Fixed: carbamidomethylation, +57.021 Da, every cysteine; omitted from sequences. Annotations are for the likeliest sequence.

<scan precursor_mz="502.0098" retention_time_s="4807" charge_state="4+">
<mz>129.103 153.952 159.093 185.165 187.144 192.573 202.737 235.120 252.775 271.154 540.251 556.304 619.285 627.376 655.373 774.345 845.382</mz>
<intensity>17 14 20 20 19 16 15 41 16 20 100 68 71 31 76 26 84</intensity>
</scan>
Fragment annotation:
540.251: y(9)++
845.382: y(7)
655.373: b(5)
619.285: y(11)++
556.304: b(4)
235.120: internal PH
627.376: a(5)
774.345: y(6)
159.093: W immonium
271.154: b(2)
Sequences that fit:
1) NRVWVISAPHASEGYYR, 90%
Chemical formula: C91H133N27O25; Taxon: Homo sapiens; Order not shown by the fragments: N1-R2, V3-W4, S7-A8, P9-H10, S12-R17

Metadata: This sample is of Homo sapiens origin. Sample details: strain: MDA-MB-231 bone tropic 1833 subclone; material: conditioned medium (secretome); treatment: normoxia (21% oxygen); time: 24 h; medium: serum-free DMEM; method: label-free. The enzyme used for digestion was trypsin. Peptide fragmentation: HCD.